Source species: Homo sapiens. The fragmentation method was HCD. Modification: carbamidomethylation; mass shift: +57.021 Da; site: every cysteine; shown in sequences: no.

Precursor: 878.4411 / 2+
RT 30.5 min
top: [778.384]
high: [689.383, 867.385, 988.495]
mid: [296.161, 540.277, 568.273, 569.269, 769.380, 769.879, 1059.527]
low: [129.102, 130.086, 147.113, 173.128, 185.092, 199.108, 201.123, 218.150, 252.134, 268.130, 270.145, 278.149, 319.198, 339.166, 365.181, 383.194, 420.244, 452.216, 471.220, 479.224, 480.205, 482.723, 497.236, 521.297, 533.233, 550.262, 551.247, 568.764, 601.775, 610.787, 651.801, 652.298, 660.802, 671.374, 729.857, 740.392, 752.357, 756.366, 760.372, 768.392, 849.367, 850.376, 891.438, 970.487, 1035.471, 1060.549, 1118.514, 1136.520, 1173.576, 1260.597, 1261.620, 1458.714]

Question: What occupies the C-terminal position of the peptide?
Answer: Lysine (K)

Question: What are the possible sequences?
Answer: SLPPTSNAPSDPATTTAK, near certain

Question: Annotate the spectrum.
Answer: 147.113 = y1, 218.150 = y2, 319.198 = y3, 420.244 = y4, 521.297 = y5, 689.383 = y7, 891.438 = y9, 988.495 = y10, 1059.527 = y11, 1173.576 = y12, 1260.597 = y13, 1458.714 = y15, 729.857 = y15++, 778.384 = y16++, 201.123 = b2, 768.392 = b8, 129.102 = y1-H2O, 130.086 = y1-NH3, 671.374 = y7-H2O, 970.487 = y10-H2O, 769.380 = y16-H2O++, 173.128 = a2, 740.392 = a8, 185.092 = int. PS, 199.108 = int. PT, 252.134 = int. PAT-H2O, 270.145 = int. PAT, 278.149 = int. PPT-H2O, 296.161 = int. PPT, 383.194 = int. PPTS, 471.220 = int. PTSNA, 497.236 = int. PPTSN, 568.273 = int. PPTSNA, 769.879 = y16-H2O++ 13C

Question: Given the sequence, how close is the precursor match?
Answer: By calculation the m/z is 878.4416, which means an error of -0.6 ppm.

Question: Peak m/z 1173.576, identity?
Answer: That's y12 at m/z 1173.576, in other words the last 12 residues (NAPSDPATTTAK), charge 1+.